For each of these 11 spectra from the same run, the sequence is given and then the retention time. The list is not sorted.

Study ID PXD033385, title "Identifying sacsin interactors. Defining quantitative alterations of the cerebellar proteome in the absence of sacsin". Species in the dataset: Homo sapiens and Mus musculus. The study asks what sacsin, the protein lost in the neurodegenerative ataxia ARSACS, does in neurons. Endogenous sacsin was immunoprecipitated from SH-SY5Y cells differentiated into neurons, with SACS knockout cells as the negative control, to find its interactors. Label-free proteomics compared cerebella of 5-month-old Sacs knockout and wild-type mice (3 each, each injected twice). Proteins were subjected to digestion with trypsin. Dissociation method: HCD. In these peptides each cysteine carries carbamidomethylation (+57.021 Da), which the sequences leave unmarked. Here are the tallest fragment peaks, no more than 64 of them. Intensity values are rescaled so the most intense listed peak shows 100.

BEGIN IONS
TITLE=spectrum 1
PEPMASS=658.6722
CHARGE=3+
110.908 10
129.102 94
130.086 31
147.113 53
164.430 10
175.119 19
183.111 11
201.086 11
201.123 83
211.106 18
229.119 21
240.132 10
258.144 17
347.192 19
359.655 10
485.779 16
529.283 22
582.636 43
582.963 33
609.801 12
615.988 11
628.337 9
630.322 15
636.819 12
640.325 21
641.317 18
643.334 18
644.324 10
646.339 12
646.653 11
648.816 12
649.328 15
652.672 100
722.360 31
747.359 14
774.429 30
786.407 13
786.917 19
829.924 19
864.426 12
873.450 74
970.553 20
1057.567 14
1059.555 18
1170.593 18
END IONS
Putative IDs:
  EVSSKEEQSPVKAEVAEK | 99%
Explained peaks: [(129.102, "y1-H2O"), (130.086, "y1-NH3"), (147.113, "y1"), (201.086, "internal AE"), (201.123, "a2"), (211.106, "b2-H2O"), (229.119, "b2"), (258.144, "y2-H2O"), (347.192, "y3"), (485.779, "y9²⁺"), (582.636, "y16³⁺"), (628.337, "y6-H2O"), (646.339, "y6"), (649.328, "y12-NH3²⁺"), (652.672, "precursor-H2O³⁺"), (722.360, "y13²⁺"), (774.429, "y7"), (786.407, "y14²⁺"), (829.924, "y15²⁺"), (873.450, "y16²⁺"), (970.553, "y9")]
Retention time: 16.3 min

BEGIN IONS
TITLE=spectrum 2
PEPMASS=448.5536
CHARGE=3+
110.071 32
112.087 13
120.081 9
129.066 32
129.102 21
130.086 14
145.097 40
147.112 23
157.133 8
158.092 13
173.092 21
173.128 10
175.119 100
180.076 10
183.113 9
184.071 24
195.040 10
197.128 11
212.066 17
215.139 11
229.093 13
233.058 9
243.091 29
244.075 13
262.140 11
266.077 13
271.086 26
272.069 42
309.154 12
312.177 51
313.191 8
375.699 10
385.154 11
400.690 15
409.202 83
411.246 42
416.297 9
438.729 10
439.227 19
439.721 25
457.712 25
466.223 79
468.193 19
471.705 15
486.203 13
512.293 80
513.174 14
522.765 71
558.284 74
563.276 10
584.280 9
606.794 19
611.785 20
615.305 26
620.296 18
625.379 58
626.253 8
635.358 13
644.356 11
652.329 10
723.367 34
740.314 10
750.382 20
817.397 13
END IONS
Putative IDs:
  NNALNPEEMRR | 99%
Explained peaks: [(112.087, "Imm-R-NH3"), (158.092, "y1-NH3"), (175.119, "y1"), (212.066, "b2-NH3"), (229.093, "b2"), (400.690, "y6-NH3²⁺"), (409.202, "y6²⁺"), (457.712, "y7-NH3²⁺"), (466.223, "y7²⁺"), (522.765, "y8²⁺"), (558.284, "y9²⁺"), (606.794, "y10-NH3²⁺"), (615.305, "y10²⁺"), (817.397, "y6")]
Retention time: 21.6 min

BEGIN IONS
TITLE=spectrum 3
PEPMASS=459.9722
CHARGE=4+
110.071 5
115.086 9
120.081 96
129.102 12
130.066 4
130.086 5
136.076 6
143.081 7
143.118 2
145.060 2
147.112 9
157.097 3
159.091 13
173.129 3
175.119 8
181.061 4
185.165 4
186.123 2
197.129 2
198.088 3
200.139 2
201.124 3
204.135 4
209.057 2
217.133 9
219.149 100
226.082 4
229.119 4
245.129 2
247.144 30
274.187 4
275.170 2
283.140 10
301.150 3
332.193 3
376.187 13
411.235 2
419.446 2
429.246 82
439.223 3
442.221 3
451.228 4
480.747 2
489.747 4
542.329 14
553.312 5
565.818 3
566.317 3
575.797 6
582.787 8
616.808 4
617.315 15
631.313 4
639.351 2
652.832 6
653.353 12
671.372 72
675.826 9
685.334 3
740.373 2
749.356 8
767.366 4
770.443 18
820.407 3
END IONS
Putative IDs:
  QNPFWWTHQRHDGK | 99%
Explained peaks: [(110.071, "Imm-H"), (120.081, "Imm-F"), (129.102, "y1-H2O"), (130.086, "y1-NH3"), (147.112, "y1"), (159.091, "Imm-W"), (186.123, "y2-H2O"), (204.135, "y2"), (226.082, "b2-NH3"), (301.150, "y3-H2O"), (439.223, "y7²⁺"), (480.747, "y8-H2O²⁺"), (489.747, "y8²⁺"), (582.787, "y9²⁺"), (675.826, "y10²⁺"), (740.373, "y6"), (749.356, "y11²⁺")]
Further peaks fit a co-eluting peptide: FVEIPGQK, 2+, precursor 459.26. Ions: b2 247.144, y2 275.170, y3 332.193, b3 376.187, y4 429.246, y5 542.329, y6 671.372, y7 770.443
Retention time: 30.9 min

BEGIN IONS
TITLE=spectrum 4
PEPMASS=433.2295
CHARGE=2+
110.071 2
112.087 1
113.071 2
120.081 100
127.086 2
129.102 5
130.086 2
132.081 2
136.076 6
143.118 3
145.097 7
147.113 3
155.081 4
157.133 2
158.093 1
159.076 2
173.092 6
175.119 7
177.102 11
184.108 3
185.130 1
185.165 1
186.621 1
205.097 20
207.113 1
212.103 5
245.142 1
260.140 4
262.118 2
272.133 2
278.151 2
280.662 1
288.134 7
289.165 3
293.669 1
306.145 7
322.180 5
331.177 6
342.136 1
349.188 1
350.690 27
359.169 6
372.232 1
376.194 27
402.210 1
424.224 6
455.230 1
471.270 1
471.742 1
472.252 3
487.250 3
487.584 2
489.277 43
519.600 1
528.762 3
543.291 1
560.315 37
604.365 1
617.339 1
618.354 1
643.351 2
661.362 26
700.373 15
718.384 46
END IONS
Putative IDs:
  FGTALSNR | 99%
Explained peaks: [(112.087, "Imm-R-NH3"), (120.081, "Imm-F"), (145.097, "internal TA-CO"), (155.081, "internal TA-H2O"), (157.133, "internal AL-CO"), (158.093, "y1-NH3"), (159.076, "internal GT"), (173.092, "internal TA"), (175.119, "y1"), (177.102, "a2"), (185.130, "internal AL"), (205.097, "b2"), (245.142, "y4²⁺"), (272.133, "y2-NH3"), (278.151, "a3"), (280.662, "y5²⁺"), (288.134, "b3-H2O"), (289.165, "y2"), (306.145, "b3"), (322.180, "y6-H2O²⁺"), (350.690, "y7-H2O²⁺"), (359.169, "b4-H2O"), (376.194, "y3"), (424.224, "precursor-H2O²⁺"), (471.270, "y4-H2O"), (472.252, "b5-H2O"), (489.277, "y4"), (543.291, "y5-NH3"), (560.315, "y5"), (643.351, "y6-H2O"), (661.362, "y6"), (700.373, "y7-H2O"), (718.384, "y7")]
Retention time: 21.2 min

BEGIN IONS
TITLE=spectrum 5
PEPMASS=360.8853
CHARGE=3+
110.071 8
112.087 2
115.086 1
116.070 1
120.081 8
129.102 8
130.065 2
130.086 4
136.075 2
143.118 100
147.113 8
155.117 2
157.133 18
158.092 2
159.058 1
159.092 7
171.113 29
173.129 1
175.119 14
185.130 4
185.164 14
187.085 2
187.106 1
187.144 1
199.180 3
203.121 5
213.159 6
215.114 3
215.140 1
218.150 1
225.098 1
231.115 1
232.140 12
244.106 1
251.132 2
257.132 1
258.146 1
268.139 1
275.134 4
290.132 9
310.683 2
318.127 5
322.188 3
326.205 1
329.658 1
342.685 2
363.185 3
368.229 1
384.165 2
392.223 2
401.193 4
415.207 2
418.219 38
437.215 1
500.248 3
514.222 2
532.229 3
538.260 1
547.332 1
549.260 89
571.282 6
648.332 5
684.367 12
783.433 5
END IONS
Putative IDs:
  ALIVLAHSEK | 99%
Explained peaks: [(110.071, "Imm-H"), (129.102, "y1-H2O"), (130.086, "y1-NH3"), (147.113, "y1"), (157.133, "a2"), (185.130, "b2"), (258.146, "y2-H2O"), (342.685, "y6²⁺"), (363.185, "y3"), (392.223, "y7²⁺"), (500.248, "y4"), (571.282, "y5"), (684.367, "y6"), (783.433, "y7")]
Retention time: 26.7 min

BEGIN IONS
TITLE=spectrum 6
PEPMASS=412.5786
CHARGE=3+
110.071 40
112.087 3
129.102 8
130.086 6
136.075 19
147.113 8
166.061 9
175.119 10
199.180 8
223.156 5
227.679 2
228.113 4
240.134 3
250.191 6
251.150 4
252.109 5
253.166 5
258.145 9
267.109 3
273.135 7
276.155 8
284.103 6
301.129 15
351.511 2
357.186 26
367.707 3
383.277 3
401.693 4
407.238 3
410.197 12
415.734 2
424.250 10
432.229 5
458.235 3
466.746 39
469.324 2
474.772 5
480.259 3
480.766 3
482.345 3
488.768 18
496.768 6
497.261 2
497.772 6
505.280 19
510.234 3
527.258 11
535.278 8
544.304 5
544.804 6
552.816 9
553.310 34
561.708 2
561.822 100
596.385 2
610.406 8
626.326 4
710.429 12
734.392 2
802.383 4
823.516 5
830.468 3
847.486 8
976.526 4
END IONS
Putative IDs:
  ILRVQVNHEK | 99%
Explained peaks: [(110.071, "Imm-H"), (112.087, "Imm-R-NH3"), (129.102, "y1-H2O"), (130.086, "y1-NH3"), (147.113, "y1"), (199.180, "a2"), (252.109, "internal NH"), (258.145, "y2-H2O"), (267.109, "internal HE"), (276.155, "y2"), (383.277, "b3"), (482.345, "b4"), (496.768, "y8-NH3²⁺"), (505.280, "y8²⁺"), (510.234, "y4-NH3"), (527.258, "y4"), (552.816, "y9-H2O²⁺"), (553.310, "y9-NH3²⁺"), (561.822, "y9²⁺"), (610.406, "b5"), (626.326, "y5"), (823.516, "b7")]
Retention time: 14.4 min

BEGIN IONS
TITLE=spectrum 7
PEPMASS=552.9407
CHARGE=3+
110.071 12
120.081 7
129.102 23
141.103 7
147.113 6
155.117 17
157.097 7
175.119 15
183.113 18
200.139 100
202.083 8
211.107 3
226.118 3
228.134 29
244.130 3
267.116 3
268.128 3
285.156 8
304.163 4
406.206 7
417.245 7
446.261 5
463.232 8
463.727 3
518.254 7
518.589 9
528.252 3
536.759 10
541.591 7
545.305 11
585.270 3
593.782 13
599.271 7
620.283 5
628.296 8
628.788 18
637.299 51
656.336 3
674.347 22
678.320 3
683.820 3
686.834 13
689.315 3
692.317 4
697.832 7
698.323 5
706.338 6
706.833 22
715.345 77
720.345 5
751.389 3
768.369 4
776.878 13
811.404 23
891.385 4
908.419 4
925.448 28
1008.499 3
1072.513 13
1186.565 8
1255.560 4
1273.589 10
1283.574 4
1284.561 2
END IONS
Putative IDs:
  NLGVSNFNHEQLER | 90%
  NIGVSNFNHEQLER | 5%
Explained peaks (top candidate): [(110.071, "Imm-H"), (120.081, "Imm-F"), (129.102, "internal GV-CO"), (157.097, "internal GV"), (175.119, "y1"), (200.139, "a2"), (202.083, "internal SN"), (211.107, "b2-NH3"), (226.118, "internal GVS-H2O"), (228.134, "b2"), (244.130, "internal GVS"), (268.128, "b3-NH3"), (285.156, "b3"), (304.163, "y2"), (406.206, "y6²⁺"), (417.245, "y3"), (463.232, "y7²⁺"), (528.252, "y8-NH3²⁺"), (536.759, "y8²⁺"), (545.305, "y4"), (585.270, "y9-NH3²⁺"), (593.782, "y9²⁺"), (628.296, "y10-H2O²⁺"), (628.788, "y10-NH3²⁺"), (637.299, "y10²⁺"), (656.336, "y5-H2O"), (674.347, "y5"), (678.320, "y11-NH3²⁺"), (686.834, "y11²⁺"), (706.338, "y12-H2O²⁺"), (706.833, "y12-NH3²⁺"), (715.345, "y12²⁺"), (811.404, "y6"), (908.419, "y7-NH3"), (925.448, "y7"), (1072.513, "y8"), (1186.565, "y9"), (1273.589, "y10")]
Retention time: 33.8 min

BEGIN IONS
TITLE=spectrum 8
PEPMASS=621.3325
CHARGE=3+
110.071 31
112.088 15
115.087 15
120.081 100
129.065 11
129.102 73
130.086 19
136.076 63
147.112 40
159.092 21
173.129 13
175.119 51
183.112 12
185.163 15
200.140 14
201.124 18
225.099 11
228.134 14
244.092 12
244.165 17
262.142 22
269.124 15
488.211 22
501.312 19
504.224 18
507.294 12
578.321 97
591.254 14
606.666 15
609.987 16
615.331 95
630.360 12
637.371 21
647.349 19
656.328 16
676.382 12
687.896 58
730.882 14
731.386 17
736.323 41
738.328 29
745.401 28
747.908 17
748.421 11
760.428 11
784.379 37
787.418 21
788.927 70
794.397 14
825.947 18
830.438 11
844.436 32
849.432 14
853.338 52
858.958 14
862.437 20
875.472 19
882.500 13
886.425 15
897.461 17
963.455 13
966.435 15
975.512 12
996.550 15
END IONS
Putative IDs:
  ERSDTFINLREVLNR | 99%
Explained peaks: [(112.088, "Imm-R-NH3"), (120.081, "Imm-F"), (175.119, "y1"), (269.124, "b2-NH3"), (488.211, "b4"), (501.312, "y4"), (507.294, "y8²⁺"), (578.321, "y14³⁺"), (615.331, "precursor-H2O³⁺"), (630.360, "y5"), (637.371, "y10²⁺"), (687.896, "y11²⁺"), (730.882, "b12²⁺"), (731.386, "b12²⁺ M+1"), (736.323, "b6"), (745.401, "y12²⁺"), (787.418, "b13²⁺"), (788.927, "y13²⁺"), (844.436, "b14²⁺"), (882.500, "y7-NH3"), (963.455, "b8"), (996.550, "y8-NH3")]
Retention time: 53.3 min

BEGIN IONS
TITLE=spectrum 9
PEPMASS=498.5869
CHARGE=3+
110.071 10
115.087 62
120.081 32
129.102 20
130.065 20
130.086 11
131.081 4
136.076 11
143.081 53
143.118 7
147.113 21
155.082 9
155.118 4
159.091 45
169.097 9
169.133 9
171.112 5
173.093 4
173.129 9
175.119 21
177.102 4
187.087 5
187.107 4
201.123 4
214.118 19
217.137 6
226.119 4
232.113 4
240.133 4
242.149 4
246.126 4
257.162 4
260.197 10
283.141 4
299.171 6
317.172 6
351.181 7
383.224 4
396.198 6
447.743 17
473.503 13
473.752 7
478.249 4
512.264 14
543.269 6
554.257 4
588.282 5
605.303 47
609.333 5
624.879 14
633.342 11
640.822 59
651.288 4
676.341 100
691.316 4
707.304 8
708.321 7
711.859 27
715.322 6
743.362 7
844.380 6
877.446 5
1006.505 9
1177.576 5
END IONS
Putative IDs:
  AAAAWEERFSSLR | 99%
Explained peaks: [(115.087, "a2"), (120.081, "Imm-F"), (143.081, "b2"), (159.091, "Imm-W"), (173.129, "internal SL-CO"), (175.119, "y1"), (201.123, "internal SL"), (214.118, "b3"), (383.224, "y6²⁺"), (447.743, "y7²⁺"), (512.264, "y8²⁺"), (605.303, "y9²⁺"), (609.333, "y5"), (640.822, "y10²⁺"), (676.341, "y11²⁺"), (711.859, "y12²⁺"), (877.446, "y7-NH3")]
Retention time: 45.4 min

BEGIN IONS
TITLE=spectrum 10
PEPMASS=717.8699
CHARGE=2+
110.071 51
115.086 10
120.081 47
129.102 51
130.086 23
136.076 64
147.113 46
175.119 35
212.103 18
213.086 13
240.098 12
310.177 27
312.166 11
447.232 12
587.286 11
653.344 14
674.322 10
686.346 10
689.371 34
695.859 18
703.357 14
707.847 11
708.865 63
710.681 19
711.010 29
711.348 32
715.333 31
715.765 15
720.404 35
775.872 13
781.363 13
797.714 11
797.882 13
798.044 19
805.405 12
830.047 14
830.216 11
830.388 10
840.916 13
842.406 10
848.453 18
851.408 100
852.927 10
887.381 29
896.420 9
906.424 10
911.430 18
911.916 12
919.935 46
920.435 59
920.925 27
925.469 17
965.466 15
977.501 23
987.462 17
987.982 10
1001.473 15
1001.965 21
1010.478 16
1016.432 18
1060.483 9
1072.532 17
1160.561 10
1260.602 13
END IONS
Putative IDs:
  (ac)-STAREQPIFSTR | 99%
Explained peaks: [(120.081, "Imm-F"), (175.119, "y1"), (213.086, "b2-H2O"), (587.286, "b5"), (653.344, "y11²⁺"), (708.865, "precursor-H2O²⁺"), (715.333, "b6"), (720.404, "y6"), (848.453, "y7"), (925.469, "b8"), (977.501, "y8"), (1072.532, "b9"), (1260.602, "b11")]
Retention time: 33.3 min

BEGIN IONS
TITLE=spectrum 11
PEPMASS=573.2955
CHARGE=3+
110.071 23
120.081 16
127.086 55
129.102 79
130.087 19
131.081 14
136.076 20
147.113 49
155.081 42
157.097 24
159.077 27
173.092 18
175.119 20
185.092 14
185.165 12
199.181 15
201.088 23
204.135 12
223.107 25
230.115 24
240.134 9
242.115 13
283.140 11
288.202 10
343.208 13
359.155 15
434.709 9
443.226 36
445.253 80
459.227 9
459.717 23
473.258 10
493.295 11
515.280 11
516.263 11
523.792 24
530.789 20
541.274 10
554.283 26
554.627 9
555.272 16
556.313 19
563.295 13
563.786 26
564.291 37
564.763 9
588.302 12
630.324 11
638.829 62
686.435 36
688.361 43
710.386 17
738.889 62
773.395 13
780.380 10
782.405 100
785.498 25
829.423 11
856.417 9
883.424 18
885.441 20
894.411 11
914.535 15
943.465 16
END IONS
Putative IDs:
  GPSTVTDLEETKRER | 99%
Explained peaks: [(127.086, "a2"), (155.081, "b2"), (175.119, "y1"), (242.115, "b3"), (530.789, "y8²⁺"), (588.302, "y9²⁺"), (630.324, "y10-NH3²⁺"), (638.829, "y10²⁺"), (688.361, "y11²⁺"), (738.889, "y12²⁺"), (773.395, "y13-H2O²⁺"), (782.405, "y13²⁺")]
Retention time: 20.2 min